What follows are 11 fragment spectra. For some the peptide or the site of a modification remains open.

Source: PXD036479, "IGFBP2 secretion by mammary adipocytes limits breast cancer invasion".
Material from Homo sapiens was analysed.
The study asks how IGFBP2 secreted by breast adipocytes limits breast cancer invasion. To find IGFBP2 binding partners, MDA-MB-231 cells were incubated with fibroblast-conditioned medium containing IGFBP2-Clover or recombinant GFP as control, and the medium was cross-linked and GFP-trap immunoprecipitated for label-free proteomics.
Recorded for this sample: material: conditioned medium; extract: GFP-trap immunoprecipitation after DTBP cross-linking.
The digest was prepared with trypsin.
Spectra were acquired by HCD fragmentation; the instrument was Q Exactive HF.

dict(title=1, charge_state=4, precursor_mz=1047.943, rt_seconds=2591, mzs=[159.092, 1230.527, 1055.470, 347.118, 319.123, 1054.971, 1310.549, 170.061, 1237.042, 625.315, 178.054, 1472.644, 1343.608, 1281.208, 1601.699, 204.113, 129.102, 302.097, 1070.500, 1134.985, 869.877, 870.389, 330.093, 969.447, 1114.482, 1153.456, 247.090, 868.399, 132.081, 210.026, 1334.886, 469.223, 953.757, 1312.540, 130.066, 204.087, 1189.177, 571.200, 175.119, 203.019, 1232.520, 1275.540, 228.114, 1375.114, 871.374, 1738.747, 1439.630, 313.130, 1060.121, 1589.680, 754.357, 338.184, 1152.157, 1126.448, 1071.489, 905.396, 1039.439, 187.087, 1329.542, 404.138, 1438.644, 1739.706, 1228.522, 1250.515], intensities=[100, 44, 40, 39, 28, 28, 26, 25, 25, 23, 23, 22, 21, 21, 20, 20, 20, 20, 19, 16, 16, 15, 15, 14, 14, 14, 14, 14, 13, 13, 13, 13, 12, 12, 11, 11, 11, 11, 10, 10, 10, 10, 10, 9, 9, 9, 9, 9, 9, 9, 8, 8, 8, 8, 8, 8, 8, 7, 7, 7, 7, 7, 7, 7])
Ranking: {"WC[+57.0215]GTTQNYDADQKFGFC[+57.0215]PMAAHEEIC[+57.0215]TTNEGVMYR isolated at M+1": 0.35, "WC[+57.0215]GTTQN[+0.9840]YDADQKFGFC[+57.0215]PMAAHEEIC[+57.0215]TTNEGVMYR": 0.30, "WC[+57.0215]GTTQNYDADQ[+0.9840]KFGFC[+57.0215]PMAAHEEIC[+57.0215]TTNEGVMYR": 0.10, "WC[+57.0215]GTTQ[+0.9840]NYDADQKFGFC[+57.0215]PMAAHEEIC[+57.0215]TTNEGVMYR": 0.05}
Interpreted peaks (top candidate): 159.092 = immonium W, 175.119 = y1, 302.097 = int DAD, 319.123 = a2, 338.184 = y2, 347.118 = b2, 404.138 = b3, 469.223 = y3, 625.315 = y5, 754.357 = y6, 868.399 = y7, 869.877 = y14^2, 905.396 = y15^2, 969.447 = y8, 1054.971 = y18^2, 1055.470 = y18^2+i, 1070.500 = y9, 1126.448 = b9, 1134.985 = y19^2, 1152.157 = y29^3, 1228.522 = y31^3, 1230.527 = y10, 1237.042 = y21^2, 1281.208 = y33^3, 1310.549 = y22^2, 1343.608 = y11, 1438.644 = y24^2, 1472.644 = y12, 1601.699 = y13, 1738.747 = y14

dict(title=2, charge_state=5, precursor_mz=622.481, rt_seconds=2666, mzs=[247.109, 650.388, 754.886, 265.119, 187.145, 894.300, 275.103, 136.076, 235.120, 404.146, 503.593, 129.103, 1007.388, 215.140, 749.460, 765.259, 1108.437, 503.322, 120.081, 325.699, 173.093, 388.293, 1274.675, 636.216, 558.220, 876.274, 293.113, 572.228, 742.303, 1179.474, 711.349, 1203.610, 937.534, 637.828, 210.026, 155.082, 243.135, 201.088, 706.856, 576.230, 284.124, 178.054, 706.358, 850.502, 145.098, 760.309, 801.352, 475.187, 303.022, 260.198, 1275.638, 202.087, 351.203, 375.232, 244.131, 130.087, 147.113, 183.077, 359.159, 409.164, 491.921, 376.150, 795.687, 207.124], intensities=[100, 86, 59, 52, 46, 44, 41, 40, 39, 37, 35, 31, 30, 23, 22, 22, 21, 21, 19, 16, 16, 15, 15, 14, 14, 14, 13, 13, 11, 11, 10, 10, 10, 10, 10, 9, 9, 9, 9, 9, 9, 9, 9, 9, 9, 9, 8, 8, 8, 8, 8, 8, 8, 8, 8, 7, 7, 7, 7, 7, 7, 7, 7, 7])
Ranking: {"EYEATLEECCAKDDPHACYSTVFDKLK": 0.99}
Interpreted peaks: 120.081 = immonium F, 129.103 = y1-H2O, 130.087 = y1-NH3, 136.076 = immonium Y, 145.098 = int AT-CO, 147.113 = y1, 155.082 = int AT-H2O, 173.093 = int AT, 183.077 = int EA-H2O, 187.145 = int TL-CO, 201.088 = int EA, 207.124 = int PH-CO, 215.140 = int TL, 235.120 = int PH, 243.135 = int LE, 244.131 = int KD, 260.198 = y2, 265.119 = a2, 275.103 = b2-H2O, 293.113 = b2, 325.699 = y5^2, 359.159 = int KDD, 375.232 = y6^2, 388.293 = y3, 404.146 = b3-H2O, 409.164 = int PHAC, 475.187 = b4-H2O, 503.322 = y4, 503.593 = y13^3, 572.228 = int PHACY, 576.230 = b5-H2O, 637.828 = y11^2, 650.388 = y5, 706.358 = y12^2, 706.856 = y12^2+i, 749.460 = y6, 754.886 = y13^2, 801.352 = y21^3, 850.502 = y7, 937.534 = y8, 1203.610 = y10

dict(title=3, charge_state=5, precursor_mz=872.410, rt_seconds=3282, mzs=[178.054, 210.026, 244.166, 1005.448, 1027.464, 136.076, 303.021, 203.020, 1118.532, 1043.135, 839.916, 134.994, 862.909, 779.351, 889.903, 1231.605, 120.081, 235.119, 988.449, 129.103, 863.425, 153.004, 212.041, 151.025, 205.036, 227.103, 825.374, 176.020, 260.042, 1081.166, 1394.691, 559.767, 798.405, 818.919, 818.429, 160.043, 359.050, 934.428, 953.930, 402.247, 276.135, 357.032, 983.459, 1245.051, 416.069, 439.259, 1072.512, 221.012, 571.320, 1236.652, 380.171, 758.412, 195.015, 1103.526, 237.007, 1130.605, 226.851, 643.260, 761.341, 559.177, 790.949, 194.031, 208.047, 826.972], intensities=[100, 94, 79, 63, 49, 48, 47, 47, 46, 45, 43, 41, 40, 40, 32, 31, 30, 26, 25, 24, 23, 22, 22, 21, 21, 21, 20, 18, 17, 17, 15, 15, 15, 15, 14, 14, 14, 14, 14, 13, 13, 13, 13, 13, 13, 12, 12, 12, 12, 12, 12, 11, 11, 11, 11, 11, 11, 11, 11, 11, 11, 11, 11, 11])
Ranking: {"HPYFYAPELLYYANKYN[+0.9840]GVFQEC[+57.0215]C[+57.0215]QAEDKGAC[+57.0215]LLPK": 0.70, "HPYFYAPELLYYAN[+0.9840]KYNGVFQEC[+57.0215]C[+57.0215]QAEDKGAC[+57.0215]LLPK": 0.15, "HPYFYAPELLYYANKYNGVFQEC[+57.0215]C[+57.0215]QAEDKGAC[+57.0215]LLPK isolated at M+1": 0.05}
Interpreted peaks (top candidate): 120.081 = immonium F, 129.103 = y1-H2O, 136.076 = immonium Y, 227.103 = int PE, 235.119 = b2, 244.166 = y2, 276.135 = int FQ, 380.171 = b3-H2O, 559.767 = b9^2, 758.412 = y7, 761.341 = b6-H2O, 779.351 = b6, 825.374 = y14^2, 862.909 = b14-H2O^2, 889.903 = y15^2, 934.428 = y24^3, 953.930 = y16^2, 1005.448 = b8, 1027.464 = y17^2, 1043.135 = y26^3, 1103.526 = b18^2, 1118.532 = b9, 1130.605 = y10, 1231.605 = b10, 1394.691 = b11

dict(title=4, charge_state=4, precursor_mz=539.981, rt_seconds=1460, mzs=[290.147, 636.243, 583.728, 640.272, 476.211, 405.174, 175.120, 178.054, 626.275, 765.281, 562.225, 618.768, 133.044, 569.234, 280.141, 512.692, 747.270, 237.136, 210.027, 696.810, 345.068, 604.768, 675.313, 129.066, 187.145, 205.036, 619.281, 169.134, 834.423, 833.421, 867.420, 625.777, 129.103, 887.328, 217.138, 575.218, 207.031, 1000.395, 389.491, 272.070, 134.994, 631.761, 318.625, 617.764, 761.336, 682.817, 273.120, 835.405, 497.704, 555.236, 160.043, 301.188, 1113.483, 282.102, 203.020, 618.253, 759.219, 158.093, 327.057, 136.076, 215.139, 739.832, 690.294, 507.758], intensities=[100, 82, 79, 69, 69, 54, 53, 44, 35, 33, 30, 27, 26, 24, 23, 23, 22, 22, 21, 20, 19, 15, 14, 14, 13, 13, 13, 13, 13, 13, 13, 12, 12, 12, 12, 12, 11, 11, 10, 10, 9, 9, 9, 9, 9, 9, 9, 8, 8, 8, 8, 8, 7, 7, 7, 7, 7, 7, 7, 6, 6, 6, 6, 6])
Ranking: {"[+43.0058]-VHKEC[+57.0215]C[+57.0215]HGDLLEC[+57.0215]ADDR": 0.80}
Interpreted peaks: 133.044 = immonium C(cam), 158.093 = y1-NH3, 175.120 = y1, 273.120 = y2-NH3, 280.141 = b2, 290.147 = y2, 318.625 = y5^2, 389.491 = b9^3, 405.174 = y3, 476.211 = y4, 497.704 = b7^2, 555.236 = int HKEC[+57.0215], 575.218 = b9-NH3^2, 583.728 = b9^2, 631.761 = b10-NH3^2, 636.243 = y5, 640.272 = b10^2, 696.810 = b11^2, 747.270 = y6-H2O, 761.336 = b12^2, 765.281 = y6

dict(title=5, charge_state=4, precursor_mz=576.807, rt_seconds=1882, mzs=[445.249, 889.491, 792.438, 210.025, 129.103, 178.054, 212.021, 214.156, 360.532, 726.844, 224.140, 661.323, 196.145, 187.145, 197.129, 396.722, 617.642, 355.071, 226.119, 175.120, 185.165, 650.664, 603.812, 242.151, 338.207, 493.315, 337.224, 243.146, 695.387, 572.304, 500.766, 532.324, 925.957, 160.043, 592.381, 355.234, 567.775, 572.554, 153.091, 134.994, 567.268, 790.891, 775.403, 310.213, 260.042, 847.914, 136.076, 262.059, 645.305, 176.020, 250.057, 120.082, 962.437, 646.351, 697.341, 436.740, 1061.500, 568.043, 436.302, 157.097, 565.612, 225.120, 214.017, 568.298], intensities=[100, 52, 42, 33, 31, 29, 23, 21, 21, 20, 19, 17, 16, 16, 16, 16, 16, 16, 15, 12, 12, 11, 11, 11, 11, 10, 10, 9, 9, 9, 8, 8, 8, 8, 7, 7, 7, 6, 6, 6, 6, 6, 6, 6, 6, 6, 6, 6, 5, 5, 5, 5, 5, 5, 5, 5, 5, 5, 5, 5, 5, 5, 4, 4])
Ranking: {"QLIVGVNKMDSTEPPYSQK[+14.0157]R": 0.85}
Interpreted peaks: 129.103 = int VG-CO, 136.076 = immonium Y, 157.097 = int VG, 175.120 = y1, 214.156 = a2, 224.140 = b2-H2O, 242.151 = b2, 243.146 = int NK, 337.224 = b3-H2O, 338.207 = b3-NH3, 355.234 = b3, 396.722 = y6^2, 436.740 = y7-NH3^2, 445.249 = y7^2, 493.315 = b5-H2O, 500.766 = y8-H2O^2, 532.324 = y4, 565.612 = y14^3, 572.304 = precursor-H2O^4, 572.554 = precursor-NH3^4, 592.381 = b6-H2O, 603.812 = y10^2, 617.642 = y16^3, 650.664 = y17^3, 661.323 = y11^2, 695.387 = y5, 726.844 = y12^2, 790.891 = y13^2, 792.438 = y6, 847.914 = y14^2, 889.491 = y7, 925.957 = y16^2

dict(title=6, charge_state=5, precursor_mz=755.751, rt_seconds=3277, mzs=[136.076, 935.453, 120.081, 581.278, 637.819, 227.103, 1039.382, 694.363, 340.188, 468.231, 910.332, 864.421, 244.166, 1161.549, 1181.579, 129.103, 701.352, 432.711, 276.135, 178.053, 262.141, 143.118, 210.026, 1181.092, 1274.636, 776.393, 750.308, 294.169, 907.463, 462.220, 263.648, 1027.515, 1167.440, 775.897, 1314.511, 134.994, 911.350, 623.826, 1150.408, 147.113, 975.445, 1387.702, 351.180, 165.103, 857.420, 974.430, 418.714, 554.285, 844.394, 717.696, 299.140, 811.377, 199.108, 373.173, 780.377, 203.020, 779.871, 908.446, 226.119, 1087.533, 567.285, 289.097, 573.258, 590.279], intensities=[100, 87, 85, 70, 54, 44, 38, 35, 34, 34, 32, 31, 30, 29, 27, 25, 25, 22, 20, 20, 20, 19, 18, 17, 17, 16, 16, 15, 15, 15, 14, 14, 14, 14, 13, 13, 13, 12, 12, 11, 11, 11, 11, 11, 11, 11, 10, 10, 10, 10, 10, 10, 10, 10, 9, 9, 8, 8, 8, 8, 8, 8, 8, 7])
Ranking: {"RHPYFYAPELLYYANKYNGVFQEC[+57.0215]C[+57.0215]QAEDK isolated at M+1": 0.75, "RHPYFYAPELLYYANKYN[+0.9840]GVFQEC[+57.0215]C[+57.0215]QAEDK": 0.10}
Interpreted peaks (top candidate): 120.081 = immonium F, 129.103 = y1-H2O, 136.076 = immonium Y, 147.113 = y1, 199.108 = int PE-CO, 227.103 = int PE, 262.141 = y2, 276.135 = int FQ, 289.097 = int C[+57.0215]Q, 294.169 = b2, 340.188 = int PEL, 351.180 = b5^2, 373.173 = y3-H2O, 432.711 = b6^2, 462.220 = y4, 468.231 = b7^2, 554.285 = b4, 573.258 = y5-NH3, 581.278 = b9^2, 590.279 = y5, 637.819 = b10^2, 694.363 = b11^2, 701.352 = b5, 750.308 = y6, 775.897 = b12^2, 776.393 = b12^2+i, 857.420 = b13^2, 864.421 = b6, 907.463 = a7, 910.332 = y7, 935.453 = b7, 1039.382 = y8, 1150.408 = y9-NH3, 1161.549 = b9, 1167.440 = y9, 1181.092 = b19^2, 1274.636 = b10, 1314.511 = y10, 1387.702 = b11

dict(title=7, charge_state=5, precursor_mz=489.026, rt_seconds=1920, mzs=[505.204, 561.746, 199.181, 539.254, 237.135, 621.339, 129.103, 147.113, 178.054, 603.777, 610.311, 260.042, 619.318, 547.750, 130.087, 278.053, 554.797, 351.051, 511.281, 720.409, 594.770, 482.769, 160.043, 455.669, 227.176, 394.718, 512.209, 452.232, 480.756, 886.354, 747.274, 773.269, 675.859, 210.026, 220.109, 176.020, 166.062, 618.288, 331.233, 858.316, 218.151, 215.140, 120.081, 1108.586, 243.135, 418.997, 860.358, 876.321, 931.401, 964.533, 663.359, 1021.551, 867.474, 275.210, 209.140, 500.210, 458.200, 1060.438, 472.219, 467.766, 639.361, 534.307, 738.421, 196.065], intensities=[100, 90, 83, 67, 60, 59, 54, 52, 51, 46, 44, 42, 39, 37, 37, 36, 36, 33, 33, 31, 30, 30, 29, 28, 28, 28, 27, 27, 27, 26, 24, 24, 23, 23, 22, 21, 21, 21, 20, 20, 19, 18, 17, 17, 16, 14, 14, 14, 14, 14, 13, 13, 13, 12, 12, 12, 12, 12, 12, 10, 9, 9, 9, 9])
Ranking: {"VHKECCHGDLLECADDRADLAK": 0.90}
Interpreted peaks: 129.103 = y1-H2O, 130.087 = y1-NH3, 147.113 = y1, 209.140 = a2, 218.151 = y2, 237.135 = b2, 331.233 = y3, 394.718 = y7^2, 452.232 = y8^2, 458.200 = int ADDR, 505.204 = b9^2, 539.254 = y10^2, 561.746 = b10^2, 594.770 = y11-H2O^2, 603.777 = y11^2, 618.288 = b11^2

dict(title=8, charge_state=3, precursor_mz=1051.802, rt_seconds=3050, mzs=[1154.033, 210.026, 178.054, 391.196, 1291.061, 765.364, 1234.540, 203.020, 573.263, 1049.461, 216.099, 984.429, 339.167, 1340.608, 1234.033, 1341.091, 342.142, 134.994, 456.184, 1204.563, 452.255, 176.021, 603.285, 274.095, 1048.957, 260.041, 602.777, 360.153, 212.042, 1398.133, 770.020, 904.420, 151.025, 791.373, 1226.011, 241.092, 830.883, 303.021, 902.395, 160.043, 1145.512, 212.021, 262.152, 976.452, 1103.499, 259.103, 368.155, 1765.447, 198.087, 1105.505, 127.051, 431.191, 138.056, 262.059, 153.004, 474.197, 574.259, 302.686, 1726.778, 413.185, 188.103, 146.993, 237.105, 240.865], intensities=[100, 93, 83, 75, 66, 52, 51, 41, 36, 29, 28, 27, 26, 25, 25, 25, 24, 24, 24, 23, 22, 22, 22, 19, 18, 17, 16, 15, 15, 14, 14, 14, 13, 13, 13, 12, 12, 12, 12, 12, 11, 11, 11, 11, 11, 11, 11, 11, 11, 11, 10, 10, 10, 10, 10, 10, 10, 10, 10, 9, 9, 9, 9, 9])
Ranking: {"[+43.0058]-TNTNVNC[+57.0215]PIEC[+57.0215]FMPLDVQADREDSRE": 0.90}
Interpreted peaks: 188.103 = int NT-CO, 198.087 = int NT-H2O, 216.099 = int NT, 241.092 = b2-H2O, 259.103 = b2, 342.142 = b3-H2O, 360.153 = b3, 391.196 = y3, 456.184 = b4-H2O, 474.197 = b4, 573.263 = b5, 602.777 = y10^2, 765.364 = y13^2, 791.373 = y6, 830.883 = y14^2, 904.420 = y15^2, 984.429 = y16^2, 1048.957 = y17^2, 1049.461 = y17^2+i, 1105.505 = y9, 1145.512 = y19-NH3^2, 1154.033 = y19^2, 1204.563 = y10, 1234.033 = y20^2, 1234.540 = y20^2+i, 1291.061 = y21^2, 1340.608 = y22^2

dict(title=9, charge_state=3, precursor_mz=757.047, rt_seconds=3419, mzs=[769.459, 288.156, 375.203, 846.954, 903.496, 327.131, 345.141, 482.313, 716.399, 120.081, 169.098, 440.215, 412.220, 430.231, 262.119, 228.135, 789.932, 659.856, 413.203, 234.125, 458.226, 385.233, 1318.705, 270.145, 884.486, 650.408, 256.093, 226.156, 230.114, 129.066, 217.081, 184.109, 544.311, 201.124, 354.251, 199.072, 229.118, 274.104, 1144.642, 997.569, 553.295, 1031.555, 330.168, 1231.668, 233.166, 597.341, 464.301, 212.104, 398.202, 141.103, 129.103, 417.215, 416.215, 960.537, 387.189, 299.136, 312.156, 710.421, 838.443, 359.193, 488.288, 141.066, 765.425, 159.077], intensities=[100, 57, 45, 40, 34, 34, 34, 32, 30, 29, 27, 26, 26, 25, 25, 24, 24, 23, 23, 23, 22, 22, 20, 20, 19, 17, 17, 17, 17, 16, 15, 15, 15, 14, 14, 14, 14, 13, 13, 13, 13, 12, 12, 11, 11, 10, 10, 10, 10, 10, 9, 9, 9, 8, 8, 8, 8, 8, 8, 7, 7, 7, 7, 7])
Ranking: {"SSIC[+57.0215]ESSSLISSATAAALLSSGAV": 0.60}
Interpreted peaks: 228.135 = y3-H2O, 270.145 = b3-H2O, 288.156 = b3, 960.537 = y11, 1031.555 = y12, 1318.705 = y15

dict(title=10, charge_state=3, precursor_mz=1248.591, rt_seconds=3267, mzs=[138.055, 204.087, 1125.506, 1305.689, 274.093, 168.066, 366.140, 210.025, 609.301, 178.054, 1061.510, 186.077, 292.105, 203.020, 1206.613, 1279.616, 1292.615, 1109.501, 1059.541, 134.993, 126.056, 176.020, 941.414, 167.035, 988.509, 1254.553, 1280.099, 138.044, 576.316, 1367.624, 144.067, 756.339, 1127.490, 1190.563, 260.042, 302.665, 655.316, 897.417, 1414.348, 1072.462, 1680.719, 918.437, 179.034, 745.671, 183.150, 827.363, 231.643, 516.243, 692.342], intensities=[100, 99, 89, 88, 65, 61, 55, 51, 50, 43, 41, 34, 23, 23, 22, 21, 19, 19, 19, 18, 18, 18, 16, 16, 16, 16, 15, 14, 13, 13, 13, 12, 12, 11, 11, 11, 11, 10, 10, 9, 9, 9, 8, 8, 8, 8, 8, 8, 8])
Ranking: {"KIGYNPDTVAFVPISGWNGDNMLEPSANM[+15.9949]PW[+31.9898]FK": 0.40}
Interpreted peaks: 231.643 = b4^2, 576.316 = b5, 609.301 = y4, 655.316 = int PISGWN, 692.342 = y5-CH4SO, 756.339 = y5, 941.414 = y7, 988.509 = b9, 1059.541 = b10, 1061.510 = y9-CH4SO, 1125.506 = y9, 1206.613 = b11, 1254.553 = y10, 1305.689 = b12, 1367.624 = y11

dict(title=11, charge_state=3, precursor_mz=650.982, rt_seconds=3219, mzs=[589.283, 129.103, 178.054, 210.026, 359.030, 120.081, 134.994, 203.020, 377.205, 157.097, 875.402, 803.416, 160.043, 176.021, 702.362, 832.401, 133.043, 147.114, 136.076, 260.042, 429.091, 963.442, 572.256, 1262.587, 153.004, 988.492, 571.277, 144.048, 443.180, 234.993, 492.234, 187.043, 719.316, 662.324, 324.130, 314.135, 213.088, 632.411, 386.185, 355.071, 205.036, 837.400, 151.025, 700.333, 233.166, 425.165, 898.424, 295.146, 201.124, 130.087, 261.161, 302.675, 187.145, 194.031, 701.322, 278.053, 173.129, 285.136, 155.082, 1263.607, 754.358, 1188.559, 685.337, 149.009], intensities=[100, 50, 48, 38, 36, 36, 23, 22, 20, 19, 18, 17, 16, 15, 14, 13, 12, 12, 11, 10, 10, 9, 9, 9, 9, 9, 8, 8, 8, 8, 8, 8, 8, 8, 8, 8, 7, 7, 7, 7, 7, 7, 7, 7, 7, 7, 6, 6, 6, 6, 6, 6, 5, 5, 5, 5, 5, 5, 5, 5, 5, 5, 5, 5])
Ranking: {"[+43.0058]-LFTFHADIC[+57.0215]TLPDTEK": 0.85}
Interpreted peaks: 120.081 = immonium F, 129.103 = a1, 130.087 = y1-NH3, 133.043 = immonium C(cam), 147.114 = y1, 157.097 = b1, 213.088 = int PD, 285.136 = int FH, 295.146 = y5^2, 314.135 = int PDT, 324.130 = int HAD, 377.205 = y3, 386.185 = int TFH, 443.180 = int PDTE, 492.234 = y4, 571.277 = y5-H2O, 572.256 = y5-NH3, 589.283 = y5, 685.337 = y6-NH3, 700.333 = y12^2, 702.362 = y6, 803.416 = y7, 875.402 = b7, 963.442 = y8, 988.492 = b8, 1262.587 = y11